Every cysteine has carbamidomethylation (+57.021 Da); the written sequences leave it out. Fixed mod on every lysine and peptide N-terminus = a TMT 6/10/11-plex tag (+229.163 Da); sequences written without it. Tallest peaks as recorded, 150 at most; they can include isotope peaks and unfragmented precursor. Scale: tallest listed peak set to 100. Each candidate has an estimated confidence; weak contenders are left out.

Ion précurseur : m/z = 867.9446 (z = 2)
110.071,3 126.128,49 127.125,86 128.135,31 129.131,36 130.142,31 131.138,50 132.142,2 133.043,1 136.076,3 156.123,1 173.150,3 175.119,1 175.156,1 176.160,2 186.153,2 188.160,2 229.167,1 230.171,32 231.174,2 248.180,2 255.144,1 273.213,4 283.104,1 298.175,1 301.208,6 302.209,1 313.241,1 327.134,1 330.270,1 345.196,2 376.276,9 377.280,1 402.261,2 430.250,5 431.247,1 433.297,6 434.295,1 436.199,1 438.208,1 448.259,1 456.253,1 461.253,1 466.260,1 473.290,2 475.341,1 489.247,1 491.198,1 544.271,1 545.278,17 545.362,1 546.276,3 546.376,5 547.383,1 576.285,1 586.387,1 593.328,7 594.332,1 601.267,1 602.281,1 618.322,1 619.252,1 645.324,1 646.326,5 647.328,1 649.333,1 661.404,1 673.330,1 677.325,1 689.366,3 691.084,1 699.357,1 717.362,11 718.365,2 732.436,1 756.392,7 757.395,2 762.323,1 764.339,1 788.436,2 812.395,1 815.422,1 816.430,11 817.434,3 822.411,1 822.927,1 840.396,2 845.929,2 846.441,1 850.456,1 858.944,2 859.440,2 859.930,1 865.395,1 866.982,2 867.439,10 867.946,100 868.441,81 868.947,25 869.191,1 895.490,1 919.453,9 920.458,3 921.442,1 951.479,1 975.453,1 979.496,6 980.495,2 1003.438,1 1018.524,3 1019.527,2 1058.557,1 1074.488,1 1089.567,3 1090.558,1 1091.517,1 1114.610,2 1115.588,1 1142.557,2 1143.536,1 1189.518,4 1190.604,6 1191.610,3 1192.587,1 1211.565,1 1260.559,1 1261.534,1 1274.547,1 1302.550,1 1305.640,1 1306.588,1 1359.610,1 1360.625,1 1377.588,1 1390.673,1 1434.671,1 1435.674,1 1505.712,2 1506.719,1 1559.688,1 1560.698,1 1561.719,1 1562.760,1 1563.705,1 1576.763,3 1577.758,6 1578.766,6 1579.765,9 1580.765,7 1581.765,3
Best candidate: AEDTAVYYCGK - near certain, 99%
Mods: only the fixed ones
Calculated mass: 1733.8700 Da
Bond coverage: 10 of 10
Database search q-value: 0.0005
Precursor neutral mass: 1733.875 Da
Order not shown by the fragments: none
Annotated peaks: {"126.13": "reporter", "127.13": "reporter", "128.14": "reporter", "129.13": "reporter", "130.14": "reporter", "131.14": "reporter", "132.14": "reporter 13C", "133.04": "immonium C(cam)", "136.08": "immonium Y", "230.17": "whole tag", "231.17": "whole tag 13C", "273.21": "a1", "301.21": "b1", "302.21": "b1 13C", "327.13": "int(YY)", "376.28": "y1", "377.28": "y1 13C", "430.25": "b2", "433.30": "y2", "545.28": "b3", "546.28": "b3 13C", "593.33": "y3", "594.33": "y3 13C", "646.33": "b4", "647.33": "b4 13C", "689.37": "a5", "699.36": "b5-H2O", "717.36": "b5", "718.37": "b5 13C", "756.39": "y4", "757.40": "y4 13C", "788.44": "a6", "816.43": "b6", "817.43": "b6 13C", "858.94": "precursor-H2O++", "859.44": "precursor-H2O++ 13C", "867.95": "precursor++", "868.44": "precursor++ 13C", "868.95": "precursor++ 13C2", "919.45": "y5", "920.46": "y5 13C", "979.50": "b7", "980.50": "b7 13C", "1018.52": "y6", "1019.53": "y6 13C", "1089.57": "y7", "1142.56": "b8", "1190.60": "y8", "1191.61": "y8 13C", "1305.64": "y9", "1359.61": "b10", "1360.63": "b10 13C", "1434.67": "y10", "1435.67": "y10 13C"}

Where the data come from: organism=Canis lupus. Sample details: material: serum. The proteins had been digested by trypsin. The instrument used was Q Exactive.